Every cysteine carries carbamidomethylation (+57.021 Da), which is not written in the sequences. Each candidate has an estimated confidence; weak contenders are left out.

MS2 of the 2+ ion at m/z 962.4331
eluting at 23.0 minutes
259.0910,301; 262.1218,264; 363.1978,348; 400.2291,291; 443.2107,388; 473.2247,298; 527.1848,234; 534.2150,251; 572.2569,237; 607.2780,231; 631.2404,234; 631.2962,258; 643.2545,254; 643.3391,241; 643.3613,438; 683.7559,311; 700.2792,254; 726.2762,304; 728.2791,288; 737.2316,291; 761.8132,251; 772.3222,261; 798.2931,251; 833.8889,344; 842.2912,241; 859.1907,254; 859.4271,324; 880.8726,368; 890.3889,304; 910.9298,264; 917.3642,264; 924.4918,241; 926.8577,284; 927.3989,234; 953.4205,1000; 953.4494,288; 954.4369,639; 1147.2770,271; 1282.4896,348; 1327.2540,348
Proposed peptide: EEIEAYSENTDEPNRK
Conf.: 0.90
Modifications: none | Molecular formula: C79H122N22O34 | Explained intensity: 27% | Residues whose order the peaks leave open: I3-A5, Y6-N9, T10-D11, E12-K16
Assigned peaks: 643.36 y5 | 859.43 y7 +TD | 259.09 b2 +EE | 572.26 b5 +IEA | 400.23 y3-NH3 | 880.87 b15-NH3^2 | 953.42 parent-H2O^2 | 443.21 int EIEA

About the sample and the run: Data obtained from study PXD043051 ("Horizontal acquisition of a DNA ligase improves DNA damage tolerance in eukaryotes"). The biological source of the sample is Adineta vaga. Soluble protein extraction by Dounce lysis, dialysis, FASP tryptic digestion, nanoUHPLC (C18 25 cm) on timsTOF Pro (Bruker) nanoLC-MS/MS. The sample: material: whole animal soluble protein extract. The proteins were cleaved with trypsin. Instrument of acquisition: timsTOF Pro.